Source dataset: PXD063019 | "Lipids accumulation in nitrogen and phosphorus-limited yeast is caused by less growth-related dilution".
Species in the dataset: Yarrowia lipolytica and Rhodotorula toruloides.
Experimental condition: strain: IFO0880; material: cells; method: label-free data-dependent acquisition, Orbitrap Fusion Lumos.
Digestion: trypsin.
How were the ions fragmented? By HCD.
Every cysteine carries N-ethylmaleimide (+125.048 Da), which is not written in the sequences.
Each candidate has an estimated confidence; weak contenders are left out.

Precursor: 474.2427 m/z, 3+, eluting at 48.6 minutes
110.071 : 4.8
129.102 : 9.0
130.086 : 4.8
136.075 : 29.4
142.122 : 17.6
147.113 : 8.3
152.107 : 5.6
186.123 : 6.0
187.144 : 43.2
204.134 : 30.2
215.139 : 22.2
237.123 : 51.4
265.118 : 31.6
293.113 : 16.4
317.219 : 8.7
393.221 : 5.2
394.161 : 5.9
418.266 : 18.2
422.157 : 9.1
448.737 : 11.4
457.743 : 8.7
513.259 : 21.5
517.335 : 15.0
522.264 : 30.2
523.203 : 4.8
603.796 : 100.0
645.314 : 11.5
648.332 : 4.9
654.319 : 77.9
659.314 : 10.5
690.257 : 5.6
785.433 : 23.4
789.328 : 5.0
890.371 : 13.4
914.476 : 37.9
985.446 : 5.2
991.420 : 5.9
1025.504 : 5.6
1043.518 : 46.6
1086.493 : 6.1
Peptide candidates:
1. ITYEEMHVTIGK (almost certain, 99%)
Chemical formula: C63H101N15O20S
Error: -0.4 ppm
Cleavages seen: 10 of 11
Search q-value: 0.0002
Precursor neutral mass: 1419.706 Da
Residues whose order the peaks leave open: M6-H7
Labelled peaks: 603.796 = y10 2+, 654.319 = y11 2+, 237.123 = TY-CO internal, 1043.518 = y9, 187.144 = a2, 914.476 = y8, 265.118 = TY internal, 204.134 = y2, 522.264 = y9 2+, 136.075 = imm Y, 785.433 = y7, 215.139 = b2, 513.259 = y9-H2O 2+, 418.266 = y4, 293.113 = YE internal, 517.335 = y5, 645.314 = y11-H2O 2+, 448.737 = y8-H2O 2+, 422.157 = YEE internal, 129.102 = y1-H2O, 317.219 = y3, 457.743 = y8 2+, 147.113 = y1, 1086.493 = b9-H2O, 186.123 = y2-H2O, 394.161 = TYE internal, 1025.504 = y9-H2O, 985.446 = b8-H2O, 393.221 = y7 2+, 110.071 = imm H, 130.086 = y1-NH3, 523.203 = TYEE internal